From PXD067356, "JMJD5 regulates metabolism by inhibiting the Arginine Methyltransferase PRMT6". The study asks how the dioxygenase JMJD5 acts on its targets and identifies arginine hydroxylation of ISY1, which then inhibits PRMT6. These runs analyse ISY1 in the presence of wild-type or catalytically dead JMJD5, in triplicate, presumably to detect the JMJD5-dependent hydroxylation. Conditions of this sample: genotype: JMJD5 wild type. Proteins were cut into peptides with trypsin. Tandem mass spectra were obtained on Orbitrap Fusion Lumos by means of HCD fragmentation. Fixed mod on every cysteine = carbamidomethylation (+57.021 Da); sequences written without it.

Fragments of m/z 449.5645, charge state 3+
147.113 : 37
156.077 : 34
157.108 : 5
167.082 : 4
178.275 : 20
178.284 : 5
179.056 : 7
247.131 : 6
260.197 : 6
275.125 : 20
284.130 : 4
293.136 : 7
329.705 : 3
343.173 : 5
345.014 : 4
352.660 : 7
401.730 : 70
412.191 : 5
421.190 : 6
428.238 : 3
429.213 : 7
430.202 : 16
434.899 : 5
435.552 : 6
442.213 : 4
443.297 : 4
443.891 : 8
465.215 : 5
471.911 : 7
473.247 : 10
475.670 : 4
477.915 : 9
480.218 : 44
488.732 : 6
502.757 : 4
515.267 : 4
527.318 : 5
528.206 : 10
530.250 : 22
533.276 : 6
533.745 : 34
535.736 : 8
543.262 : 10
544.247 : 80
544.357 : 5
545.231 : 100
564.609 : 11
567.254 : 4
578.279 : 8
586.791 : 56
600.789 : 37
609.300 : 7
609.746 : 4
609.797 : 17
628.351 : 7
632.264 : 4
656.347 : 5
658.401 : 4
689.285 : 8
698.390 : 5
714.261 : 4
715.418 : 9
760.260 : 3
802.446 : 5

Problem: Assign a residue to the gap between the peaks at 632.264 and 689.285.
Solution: The residue mass of glycine (G) is 57.021, which matches the gap of 57.021.

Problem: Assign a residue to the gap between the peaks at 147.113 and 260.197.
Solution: Observed difference: 113.084. Matching residue: leucine or isoleucine (L/I). Residue mass: 113.084.

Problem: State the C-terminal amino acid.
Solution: K = lysine.

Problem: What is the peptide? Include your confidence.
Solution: REGSDSGNRQIK
Confidence in the match: 99%

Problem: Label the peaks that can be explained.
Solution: y1 = 147.113 | y2 = 260.197 | y5²⁺ = 329.705 | b3 = 343.173 | y7²⁺ = 401.730 | b4-H2O = 412.191 | b4 = 430.202 | parent-NH3³⁺ = 443.891 | b9²⁺ = 480.218 | y9²⁺ = 502.757 | b5-NH3 = 528.206 | b10-NH3²⁺ = 535.736 | b10²⁺ = 544.247 | y4 = 544.357 | b5 = 545.231 | y11-H2O²⁺ = 586.791 | b11²⁺ = 600.789 | b6 = 632.264 | y5 = 658.401 | b7 = 689.285 | y6-NH3 = 698.390 | y6 = 715.418 | y7 = 802.446

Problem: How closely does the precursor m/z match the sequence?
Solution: Expected m/z 449.5639; deviation +1.4 ppm.

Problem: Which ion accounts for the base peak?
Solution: The annotation at m/z 545.231 is b5, which stands for the first 5 residues (REGSD), charge 1+.

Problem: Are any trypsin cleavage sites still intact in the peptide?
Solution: n = 2; after R1 and R9.